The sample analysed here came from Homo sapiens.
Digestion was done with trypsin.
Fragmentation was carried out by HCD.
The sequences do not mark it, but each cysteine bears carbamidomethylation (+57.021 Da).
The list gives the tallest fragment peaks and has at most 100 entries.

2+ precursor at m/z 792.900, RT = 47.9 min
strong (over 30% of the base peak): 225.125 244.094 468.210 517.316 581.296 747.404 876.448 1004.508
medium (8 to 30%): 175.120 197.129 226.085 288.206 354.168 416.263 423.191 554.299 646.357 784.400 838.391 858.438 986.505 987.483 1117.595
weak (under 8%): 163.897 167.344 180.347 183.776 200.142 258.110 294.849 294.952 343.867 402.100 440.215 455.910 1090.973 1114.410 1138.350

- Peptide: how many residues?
  Residue count: 13.

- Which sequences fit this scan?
  (pyro)-QIENLQETETQLR, 0.99

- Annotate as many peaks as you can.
  175.12 y1 | 197.13 a2 | 225.13 b2 | 226.09 EN-H2O internal | 244.09 EN internal | 258.11 QE internal | 288.21 y2 | 354.17 b3 | 416.26 y3 | 440.22 a4 | 468.21 b4 | 517.32 y4 | 581.30 b5 | 646.36 y5 | 747.40 y6 | 838.39 b7 | 858.44 y7-H2O | 876.45 y7 | 986.51 y8-H2O | 987.48 y8-NH3 | 1004.51 y8 | 1117.60 y9

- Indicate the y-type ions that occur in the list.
  y1, y2, y3, y4, y5, y6, y7, y8 and y9.

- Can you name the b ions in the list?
  b2, b3, b4, b5 and b7.

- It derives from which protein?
  Synaptonemal complex protein 1 (SYCP1, Q15431), residues 561 to 573.